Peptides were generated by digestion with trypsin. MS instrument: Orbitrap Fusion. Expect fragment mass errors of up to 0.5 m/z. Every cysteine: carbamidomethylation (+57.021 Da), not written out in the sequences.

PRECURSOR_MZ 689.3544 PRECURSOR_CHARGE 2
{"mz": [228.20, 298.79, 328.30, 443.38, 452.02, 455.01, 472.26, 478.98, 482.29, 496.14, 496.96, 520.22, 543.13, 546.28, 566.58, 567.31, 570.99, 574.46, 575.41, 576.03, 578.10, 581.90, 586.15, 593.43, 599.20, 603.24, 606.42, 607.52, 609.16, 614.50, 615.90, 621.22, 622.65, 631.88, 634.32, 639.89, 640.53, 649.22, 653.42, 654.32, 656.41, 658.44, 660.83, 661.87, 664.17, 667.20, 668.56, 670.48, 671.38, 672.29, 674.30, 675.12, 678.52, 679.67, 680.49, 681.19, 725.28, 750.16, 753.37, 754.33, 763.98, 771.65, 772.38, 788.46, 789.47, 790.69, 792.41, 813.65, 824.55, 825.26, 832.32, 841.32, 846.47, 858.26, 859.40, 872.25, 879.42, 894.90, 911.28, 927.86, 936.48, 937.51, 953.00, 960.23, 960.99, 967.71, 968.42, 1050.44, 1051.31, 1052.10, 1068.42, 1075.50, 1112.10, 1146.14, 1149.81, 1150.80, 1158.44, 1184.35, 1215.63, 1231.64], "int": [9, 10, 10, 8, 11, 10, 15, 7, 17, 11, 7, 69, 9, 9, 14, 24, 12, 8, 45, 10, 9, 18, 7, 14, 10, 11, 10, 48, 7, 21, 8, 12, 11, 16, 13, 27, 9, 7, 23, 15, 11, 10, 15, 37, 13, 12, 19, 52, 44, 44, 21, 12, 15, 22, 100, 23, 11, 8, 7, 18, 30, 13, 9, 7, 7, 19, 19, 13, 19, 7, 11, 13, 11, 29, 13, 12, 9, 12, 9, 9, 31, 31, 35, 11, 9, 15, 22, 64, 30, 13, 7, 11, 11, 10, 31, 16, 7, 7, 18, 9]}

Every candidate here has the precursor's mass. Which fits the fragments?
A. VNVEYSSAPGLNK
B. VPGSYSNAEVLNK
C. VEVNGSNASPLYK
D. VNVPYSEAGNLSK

C
In terms of matched b and y ions, the counts are 4 for A, 2 for B, 16 for C and 5 for D.

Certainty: very high
Ion assignments: b3 at 328.30 | b5-17 at 482.29 | y4 at 520.22 | y11^2+ at 575.41 | b6 at 586.15 | y5 at 607.52 | y12^2+ at 639.89 | y6 at 678.52 | p-18^2+ at 680.49 | b8-18 at 753.37 | b8-17 at 754.33 | y7 at 792.41 | b9-17 at 841.32 | b9 at 858.26 | b9 isotope at 859.40 | y8 at 879.42 | y9 at 936.48 | y10 at 1050.44 | y10 isotope at 1051.31 | b11 at 1068.42 | y11 at 1149.81 | y11 isotope at 1150.80 | b12 at 1231.64